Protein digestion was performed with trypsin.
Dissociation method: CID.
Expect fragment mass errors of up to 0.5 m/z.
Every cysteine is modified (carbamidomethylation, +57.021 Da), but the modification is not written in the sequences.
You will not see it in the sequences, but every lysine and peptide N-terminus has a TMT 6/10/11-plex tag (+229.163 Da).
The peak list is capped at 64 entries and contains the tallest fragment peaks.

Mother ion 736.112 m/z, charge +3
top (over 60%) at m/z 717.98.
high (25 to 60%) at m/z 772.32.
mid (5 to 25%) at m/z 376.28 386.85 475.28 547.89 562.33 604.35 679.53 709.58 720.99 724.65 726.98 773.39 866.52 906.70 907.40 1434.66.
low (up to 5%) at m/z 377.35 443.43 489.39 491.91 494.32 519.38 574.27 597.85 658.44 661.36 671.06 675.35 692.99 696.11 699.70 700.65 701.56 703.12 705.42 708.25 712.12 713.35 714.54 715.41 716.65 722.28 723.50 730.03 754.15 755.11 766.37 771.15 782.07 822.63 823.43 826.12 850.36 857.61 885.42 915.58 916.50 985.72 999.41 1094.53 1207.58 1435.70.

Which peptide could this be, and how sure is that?
SIEGPPNLGINLPLSVK
Estimated probability: 0.99

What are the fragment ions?
376.28 is y1, 377.35 is y1 M+1, 386.85 is y5(2+), 475.28 is y2, 519.38 is b8(2+), 562.33 is y3, 604.35 is b10(2+), 661.36 is b11(2+), 675.35 is y4, 713.35 is b5, 717.98 is b12(2+), 766.37 is b13(2+), 772.32 is y5, 773.39 is y5 M+1, 866.52 is b15(2+), 885.42 is y6, 907.40 is b7-NH3 or b16-H2O(2+), 999.41 is y7, 1094.53 is b9, 1207.58 is b10, 1434.66 is b12, 1435.70 is b12 M+1